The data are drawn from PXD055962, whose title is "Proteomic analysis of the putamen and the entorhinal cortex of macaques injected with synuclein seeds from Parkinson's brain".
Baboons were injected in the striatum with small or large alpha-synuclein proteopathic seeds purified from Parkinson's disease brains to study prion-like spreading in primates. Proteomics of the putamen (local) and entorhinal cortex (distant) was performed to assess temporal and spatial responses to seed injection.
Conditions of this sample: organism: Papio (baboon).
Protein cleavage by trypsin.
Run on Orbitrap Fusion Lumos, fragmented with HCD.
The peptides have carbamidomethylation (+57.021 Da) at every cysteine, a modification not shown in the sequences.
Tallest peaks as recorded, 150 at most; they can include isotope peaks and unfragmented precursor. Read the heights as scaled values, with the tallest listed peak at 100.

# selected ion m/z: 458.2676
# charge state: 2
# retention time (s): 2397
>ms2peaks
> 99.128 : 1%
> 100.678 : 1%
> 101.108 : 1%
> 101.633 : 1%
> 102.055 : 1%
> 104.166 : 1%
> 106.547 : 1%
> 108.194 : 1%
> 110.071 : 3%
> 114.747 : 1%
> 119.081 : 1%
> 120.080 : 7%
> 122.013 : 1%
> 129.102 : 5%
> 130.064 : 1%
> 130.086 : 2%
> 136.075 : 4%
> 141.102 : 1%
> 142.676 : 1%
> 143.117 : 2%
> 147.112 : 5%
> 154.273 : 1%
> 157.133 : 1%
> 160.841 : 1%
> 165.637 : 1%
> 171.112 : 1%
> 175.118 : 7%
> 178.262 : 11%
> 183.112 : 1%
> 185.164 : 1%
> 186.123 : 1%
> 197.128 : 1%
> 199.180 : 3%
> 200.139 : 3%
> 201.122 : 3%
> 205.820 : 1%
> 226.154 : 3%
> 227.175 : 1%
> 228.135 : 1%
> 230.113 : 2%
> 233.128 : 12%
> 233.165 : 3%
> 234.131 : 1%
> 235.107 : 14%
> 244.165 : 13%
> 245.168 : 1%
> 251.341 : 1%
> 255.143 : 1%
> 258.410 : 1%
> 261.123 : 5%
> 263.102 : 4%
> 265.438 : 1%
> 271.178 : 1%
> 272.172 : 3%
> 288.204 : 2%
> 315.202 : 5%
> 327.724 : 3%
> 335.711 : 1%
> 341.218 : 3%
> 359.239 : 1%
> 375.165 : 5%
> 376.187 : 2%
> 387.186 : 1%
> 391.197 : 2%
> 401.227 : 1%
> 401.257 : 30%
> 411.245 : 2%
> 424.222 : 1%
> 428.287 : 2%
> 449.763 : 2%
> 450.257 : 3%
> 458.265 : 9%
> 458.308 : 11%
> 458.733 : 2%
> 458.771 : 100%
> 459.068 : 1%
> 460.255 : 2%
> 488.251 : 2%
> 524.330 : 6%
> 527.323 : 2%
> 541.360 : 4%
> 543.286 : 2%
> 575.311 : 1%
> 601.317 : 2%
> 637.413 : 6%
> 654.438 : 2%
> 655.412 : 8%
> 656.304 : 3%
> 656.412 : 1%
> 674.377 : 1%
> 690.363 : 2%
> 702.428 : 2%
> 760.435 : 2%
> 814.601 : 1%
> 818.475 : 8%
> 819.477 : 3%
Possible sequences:
  PYNILAPK: 99%
Modifications: none
Molecular formula: C44H70N10O11
Calculated mass: 914.5226 Da
Cleavages seen: 7 of 7
Source protein: Cytochrome c oxidase subunit 5B, mitochondrial (A0A096NGT5)
Position in protein: 61-68
Identified fragments: {"101.108": "immonium K", "129.102": "y1-H2O", "130.086": "y1-NH3", "136.075": "immonium Y", "147.112": "y1", "226.154": "y2-H2O", "233.128": "a2", "234.131": "a2 isotope", "244.165": "y2", "245.168": "y2 isotope", "261.123": "b2", "315.202": "y3", "341.218": "internal NIL", "375.165": "b3", "391.197": "internal YNI", "401.227": "y7-NH3²⁺", "428.287": "y4", "458.265": "precursor²⁺", "460.255": "a4", "488.251": "b4", "655.412": "y6", "656.412": "y6 isotope", "818.475": "y7", "819.477": "y7 isotope"}